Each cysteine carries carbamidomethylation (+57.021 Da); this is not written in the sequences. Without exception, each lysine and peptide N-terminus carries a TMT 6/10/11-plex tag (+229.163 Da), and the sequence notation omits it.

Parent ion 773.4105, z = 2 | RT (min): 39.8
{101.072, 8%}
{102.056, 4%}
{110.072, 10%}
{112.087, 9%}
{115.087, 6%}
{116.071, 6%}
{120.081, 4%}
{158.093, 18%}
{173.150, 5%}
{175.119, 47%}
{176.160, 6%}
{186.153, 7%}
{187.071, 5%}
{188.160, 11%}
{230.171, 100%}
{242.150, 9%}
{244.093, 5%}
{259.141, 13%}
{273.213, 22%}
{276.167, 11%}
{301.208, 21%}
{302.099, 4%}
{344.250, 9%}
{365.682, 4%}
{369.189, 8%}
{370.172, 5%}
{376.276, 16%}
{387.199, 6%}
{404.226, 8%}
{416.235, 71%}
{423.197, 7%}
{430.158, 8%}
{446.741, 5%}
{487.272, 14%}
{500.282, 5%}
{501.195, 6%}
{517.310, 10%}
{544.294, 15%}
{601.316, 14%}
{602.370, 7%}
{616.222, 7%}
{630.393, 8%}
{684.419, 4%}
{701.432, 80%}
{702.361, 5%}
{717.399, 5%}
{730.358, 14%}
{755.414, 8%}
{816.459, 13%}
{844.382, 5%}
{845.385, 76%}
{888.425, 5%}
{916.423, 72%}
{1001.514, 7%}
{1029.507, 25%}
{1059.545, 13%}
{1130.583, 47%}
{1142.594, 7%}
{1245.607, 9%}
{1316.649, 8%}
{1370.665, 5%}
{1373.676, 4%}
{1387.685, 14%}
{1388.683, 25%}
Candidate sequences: {"ADAGGEDAILQTR": "99%"}
PTMs: only the fixed ones
Elemental formula: C61[13C]4H109N18[15N]O24
Monoisotopic mass: 1544.7997 Da
Share of listed intensity explained: 79%
Bonds covered: 12 of 12
Residues the ladder does not order: none
Peak assignments: 230.171 (tag ion), 701.432 (y6), 845.385 (b7), 916.423 (b8), 416.235 (b2), 1130.583 (y11), 175.119 (y1), 1029.507 (b9), 273.213 (a1), 301.208 (b1), 158.093 (y1-17), 544.294 (b4), 601.316 (b5), 730.358 (b6), 487.272 (b3), 1059.545 (y10), 259.141 (y2-17), 816.459 (y7), 276.167 (y2), 517.310 (y4), 242.150 (internal LQ), 1245.607 (y12), 112.087 (imm. R-17), 404.226 (y3), 101.072 (imm. Q), 630.393 (y5), 1001.514 (a9), 1142.594 (b10), 387.199 (y3-17), 244.093 (internal DAG), 500.282 (y4-17), 888.425 (a8), 187.071 (internal DA), 702.361 (a6), 102.056 (imm. E), 302.099 (internal GED)

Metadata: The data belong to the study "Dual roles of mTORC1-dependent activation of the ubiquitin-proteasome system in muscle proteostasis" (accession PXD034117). The sample derives from Mus musculus. For digestion, trypsin was used. Spectra were acquired on Q Exactive HF.